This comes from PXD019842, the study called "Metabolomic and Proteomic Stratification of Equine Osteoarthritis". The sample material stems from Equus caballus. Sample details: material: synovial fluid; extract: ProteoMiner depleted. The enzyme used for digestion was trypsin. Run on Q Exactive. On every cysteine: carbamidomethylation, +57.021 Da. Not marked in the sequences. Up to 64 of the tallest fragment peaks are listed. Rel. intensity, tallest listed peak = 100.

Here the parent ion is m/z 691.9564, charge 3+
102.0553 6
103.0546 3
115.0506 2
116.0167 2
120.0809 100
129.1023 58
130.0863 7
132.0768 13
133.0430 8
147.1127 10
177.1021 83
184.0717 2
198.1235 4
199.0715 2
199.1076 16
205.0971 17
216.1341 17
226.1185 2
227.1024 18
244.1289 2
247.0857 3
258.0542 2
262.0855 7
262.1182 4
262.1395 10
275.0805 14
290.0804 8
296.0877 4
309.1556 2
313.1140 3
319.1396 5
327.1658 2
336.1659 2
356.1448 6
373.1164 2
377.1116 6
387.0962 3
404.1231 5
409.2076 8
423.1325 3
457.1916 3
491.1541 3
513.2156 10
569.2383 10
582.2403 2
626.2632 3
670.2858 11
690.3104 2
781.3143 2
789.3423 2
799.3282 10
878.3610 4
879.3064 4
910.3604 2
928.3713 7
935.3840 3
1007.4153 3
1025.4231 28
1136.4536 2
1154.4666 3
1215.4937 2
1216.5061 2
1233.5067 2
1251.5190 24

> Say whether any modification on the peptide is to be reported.
None to report.

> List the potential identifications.
- GFNCESKPEPEETCFDK [secure]

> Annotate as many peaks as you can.
- 120.08: immonium F
- 177.10: a2
- 129.10: y1-H2O
- 1025.42: y8
- 1251.52: y10
- 227.10: int(PE)
- 205.10: b2
- 216.13: int(SK)
- 199.11: int(PE-CO)
- 275.08: int(NC)
- 670.29: y5
- 799.33: y6
- 569.24: y4
- 513.22: y8++
- 262.14: y2
- 147.11: y1
- 133.04: immonium C(cam)
- 290.08: int(CE)
- 409.21: y3
- 928.37: y7
- 130.09: y1-NH3
- 262.09: int(TC)
- 356.14: int(EPE)
- 102.06: immonium E
- 377.11: int(CES)
- 404.12: int(NCE)
- 319.14: b3
- 198.12: int(SK-H2O)
- 262.12: int(FN)
- 878.36: y14++
- 626.26: y10++
- 457.19: int(PEET)
- 423.13: int(CFD)
- 247.09: int(NC-CO)
- 935.38: y15++
- 1007.42: y8-H2O
- 1154.47: y9
- 491.15: int(NCES)
- 1136.45: y9-H2O
- 1233.51: y10-H2O
- 690.31: y11++
- 781.31: y6-H2O
- 582.24: int(PEPEE)
- 910.36: y7-H2O
- 244.13: y2-H2O
- 789.34: y13-H2O++

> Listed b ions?
b2 and b3.